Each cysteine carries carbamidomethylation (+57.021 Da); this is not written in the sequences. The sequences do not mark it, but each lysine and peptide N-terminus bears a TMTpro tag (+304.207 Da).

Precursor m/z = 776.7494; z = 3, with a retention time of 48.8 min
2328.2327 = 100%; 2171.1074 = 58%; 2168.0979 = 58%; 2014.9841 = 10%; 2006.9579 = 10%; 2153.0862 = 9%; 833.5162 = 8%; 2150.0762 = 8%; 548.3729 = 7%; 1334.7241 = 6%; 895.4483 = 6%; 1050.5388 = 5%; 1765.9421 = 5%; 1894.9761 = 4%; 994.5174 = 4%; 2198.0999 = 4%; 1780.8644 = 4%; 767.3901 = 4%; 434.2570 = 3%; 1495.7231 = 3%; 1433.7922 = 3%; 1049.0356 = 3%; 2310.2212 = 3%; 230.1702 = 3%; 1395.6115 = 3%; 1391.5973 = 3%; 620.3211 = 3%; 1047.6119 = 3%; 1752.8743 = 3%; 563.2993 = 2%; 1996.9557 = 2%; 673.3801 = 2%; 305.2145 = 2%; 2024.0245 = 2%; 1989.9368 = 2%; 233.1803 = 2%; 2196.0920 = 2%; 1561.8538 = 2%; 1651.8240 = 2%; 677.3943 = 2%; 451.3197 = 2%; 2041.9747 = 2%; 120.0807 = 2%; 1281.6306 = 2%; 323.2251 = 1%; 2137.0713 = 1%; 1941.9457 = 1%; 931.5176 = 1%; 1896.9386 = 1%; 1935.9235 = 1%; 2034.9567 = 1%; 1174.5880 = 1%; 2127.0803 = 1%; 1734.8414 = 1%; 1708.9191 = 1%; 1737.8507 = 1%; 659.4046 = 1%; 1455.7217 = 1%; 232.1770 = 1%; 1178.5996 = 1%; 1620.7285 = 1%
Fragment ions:
| m/z | ion |
|---|---|
| 120.0807 | imm. F |
| 305.2145 | tag ion |
| 434.2570 | b1+ |
| 451.3197 | y1+ |
| 548.3729 | y2+ |
| 563.2993 | b2+ |
| 620.3211 | b3+ |
| 659.4046 | y3-H2O+ |
| 767.3901 | b4+ |
| 833.5162 | y4+ |
| 895.4483 | b5+ |
| 931.5176 | y5-NH3+ |
| 994.5174 | b6+ |
| 1047.6119 | y6+ |
| 1281.6306 | b9+ |
| 1334.7241 | y9+ |
| 1433.7922 | y10+ |
| 1495.7231 | b11+ |
| 1561.8538 | y11+ |
| 1651.8240 | b12+ |
| 1708.9191 | y12+ |
| 1752.8743 | a13+ |
| 1765.9421 | y13+ |
| 1780.8644 | b13+ |
| 1894.9761 | y14+ |
| 2328.2327 | precursor+ |
Candidates:
  EEGFQVGTEVDREPK: 99%
Elemental formula: C89[13C]14H164N22[15N]4O34
Calculated monoisotopic mass: 2327.2254 Da
Bonds covered: 11 of 14
Source protein: Oxidoreductase-like domain containing 1 (Oxld1, M0R3T0)
Location: 214-228
Protein's organism: Rattus norvegicus
Precursor neutral mass: 2327.226 Da
Order taken from the database: G7-E9, V10-D11

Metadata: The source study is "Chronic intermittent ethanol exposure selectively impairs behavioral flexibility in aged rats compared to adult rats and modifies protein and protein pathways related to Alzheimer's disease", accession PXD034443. Material from Rattus norvegicus was analysed. Recorded for this sample: material: hippocampus; time: aged (70 weeks old at start); tmt mix: ethanol gavage and water gavage rats; fraction: 13. Protease: trypsin. Spectra were acquired on Q Exactive HF.